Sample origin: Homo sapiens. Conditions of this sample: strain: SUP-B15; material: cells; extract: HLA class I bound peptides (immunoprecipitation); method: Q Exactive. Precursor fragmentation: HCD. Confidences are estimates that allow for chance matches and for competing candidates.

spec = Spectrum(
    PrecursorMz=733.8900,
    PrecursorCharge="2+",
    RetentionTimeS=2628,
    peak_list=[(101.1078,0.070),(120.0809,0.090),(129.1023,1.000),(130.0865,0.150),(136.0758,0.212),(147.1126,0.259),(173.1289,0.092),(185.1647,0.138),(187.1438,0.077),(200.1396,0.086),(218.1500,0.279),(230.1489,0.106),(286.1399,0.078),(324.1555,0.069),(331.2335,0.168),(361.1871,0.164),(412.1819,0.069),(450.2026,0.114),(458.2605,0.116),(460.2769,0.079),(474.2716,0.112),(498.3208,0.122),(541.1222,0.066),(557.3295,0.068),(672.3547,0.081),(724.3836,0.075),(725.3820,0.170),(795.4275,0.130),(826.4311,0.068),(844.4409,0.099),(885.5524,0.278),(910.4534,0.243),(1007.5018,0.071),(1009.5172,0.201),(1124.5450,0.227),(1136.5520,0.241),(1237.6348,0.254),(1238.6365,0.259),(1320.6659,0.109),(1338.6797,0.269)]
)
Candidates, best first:
* KTLDVDATYEIAK (99%)
Modifications: none | Calculated monoisotopic mass: 1465.7664 Da | Intensity explained: 79% | Backbone bonds with an ion: 12 of 12 | Protein: DNA ligase 1 (LIG1, P18858) | Protein's organism: Homo sapiens | Neutral mass: 1465.765 Da | Stretches of unproven order: none
Fragment matches: y1-H2O = 129.10, y2 = 218.15, y12 = 1338.68, y11 13C = 1238.64, y1 = 147.11, y11 = 1237.63, y8 = 910.45, b10 = 1136.55, y10 = 1124.55, immonium Y = 136.08, y9 = 1009.52, precursor-NH3²⁺ = 725.38, y3 = 331.23, y1-NH3 = 130.09, y7 = 795.43, b4 = 458.26, b12 = 1320.67, b2 = 230.15, b8 = 844.44, y2-H2O = 200.14, b6 = 672.35, y4 = 460.28, int(VDA) = 286.14, y6 = 724.38, b9 = 1007.50, a1 = 101.11, b8-H2O = 826.43, b5 = 557.33